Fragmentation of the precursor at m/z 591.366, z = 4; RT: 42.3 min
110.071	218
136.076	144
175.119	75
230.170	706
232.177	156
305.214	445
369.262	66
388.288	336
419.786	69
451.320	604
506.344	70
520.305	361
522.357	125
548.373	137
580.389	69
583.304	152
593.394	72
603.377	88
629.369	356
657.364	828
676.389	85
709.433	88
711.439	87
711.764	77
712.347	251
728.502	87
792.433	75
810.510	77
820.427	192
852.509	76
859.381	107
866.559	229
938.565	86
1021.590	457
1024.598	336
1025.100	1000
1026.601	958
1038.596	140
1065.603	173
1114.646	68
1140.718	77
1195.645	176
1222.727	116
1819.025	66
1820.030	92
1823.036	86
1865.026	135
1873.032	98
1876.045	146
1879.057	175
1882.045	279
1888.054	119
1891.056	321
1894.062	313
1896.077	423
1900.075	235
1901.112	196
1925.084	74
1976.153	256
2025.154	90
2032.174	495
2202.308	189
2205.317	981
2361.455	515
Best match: (+304.21)-K(+304.21)EVQEEQK(+304.21)K(+304.21)
Estimated probability: 90%
Mods: a TMTpro tag on the N-terminus, a TMTpro tag on K1, a TMTpro tag on K8 and a TMTpro tag on K9; Monoisotopic mass: 2361.4374 Da; Share of listed intensity explained: 11%; Bonds covered: 5 of 8; Protein: NAD(P)H dehydrogenase [quinone] 1 (Nqo1, Q64669); Observed mass: 2361.435 Da; Order not fixed by the main ion series: V3-E5, Q7-K8
Labelled peaks: 451.320 y1; 506.344 y3²⁺; 1140.718 y4; 369.262 b1²⁺; 866.559 b2; 1222.727 b5; 676.389 b6²⁺; 305.214 tag ion
Probably co-isolated: (+304.21)-ASGHYVTSAAAK(+304.21), 3+, precursor 591.00. Ions: 520.305 b3; 522.357 y2; 593.394 y3; 657.364 b4; 820.427 b5; 852.509 y6; 1114.646 y8

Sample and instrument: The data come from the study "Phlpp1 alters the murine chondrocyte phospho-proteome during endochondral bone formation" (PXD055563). This sample is of Mus musculus origin. Sample conditions: material: chondrocytes; extract: total protein (unenriched); fraction: 08. The digesting enzyme was trypsin. Mass spectrometer used: Orbitrap Fusion Lumos.